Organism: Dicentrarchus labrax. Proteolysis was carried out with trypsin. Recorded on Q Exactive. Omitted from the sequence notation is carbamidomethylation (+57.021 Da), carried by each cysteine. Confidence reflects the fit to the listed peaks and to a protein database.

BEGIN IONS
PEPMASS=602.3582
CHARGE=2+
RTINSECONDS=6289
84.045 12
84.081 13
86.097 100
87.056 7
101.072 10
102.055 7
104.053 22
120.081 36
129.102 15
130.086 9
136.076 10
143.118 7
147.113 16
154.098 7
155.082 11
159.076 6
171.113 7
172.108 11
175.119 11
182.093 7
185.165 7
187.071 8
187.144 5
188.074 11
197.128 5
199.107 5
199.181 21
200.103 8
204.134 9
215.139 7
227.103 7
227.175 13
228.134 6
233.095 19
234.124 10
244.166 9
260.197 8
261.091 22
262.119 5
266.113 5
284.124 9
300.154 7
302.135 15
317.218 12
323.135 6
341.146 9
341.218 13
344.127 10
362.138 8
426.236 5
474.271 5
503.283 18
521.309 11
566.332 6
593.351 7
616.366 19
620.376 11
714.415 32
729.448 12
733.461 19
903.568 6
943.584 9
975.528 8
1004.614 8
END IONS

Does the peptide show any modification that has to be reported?
No, nothing to report.

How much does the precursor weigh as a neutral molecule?
Multiplying (m/z − 1.00728) by 2 gives a neutral mass of 1202.702 Da.

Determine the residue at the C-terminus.
K = lysine.

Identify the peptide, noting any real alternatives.
QATGILVNFIK
Probability: 0.99

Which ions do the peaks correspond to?
84.05 -> Imm-Q-NH3; 84.08 -> Imm-K-NH3; 86.10 -> Imm-L/I; 87.06 -> Imm-N; 101.07 -> a1+; 120.08 -> Imm-F; 129.10 -> y1-H2O+; 130.09 -> y1-NH3+; 147.11 -> y1+; 172.11 -> a2+; 182.09 -> b2-H2O+; 200.10 -> b2+; 260.20 -> y2+; 284.12 -> b3-NH3+; 341.15 -> b4-NH3+; 474.27 -> int(LVNF); 521.31 -> y4+; 566.33 -> b6-H2O+; 593.35 -> precursor-H2O++; 620.38 -> y5+; 733.46 -> y6+; 903.57 -> y8+; 1004.61 -> y9+

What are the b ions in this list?
b2.

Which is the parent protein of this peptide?
Lysozyme g (A0A8C4GYC0), residues 119 to 129; the same sequence is also encoded elsewhere (other genes: 4).

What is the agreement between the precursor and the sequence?
The m/z should be 602.3584 in theory, so the error is -0.4 ppm.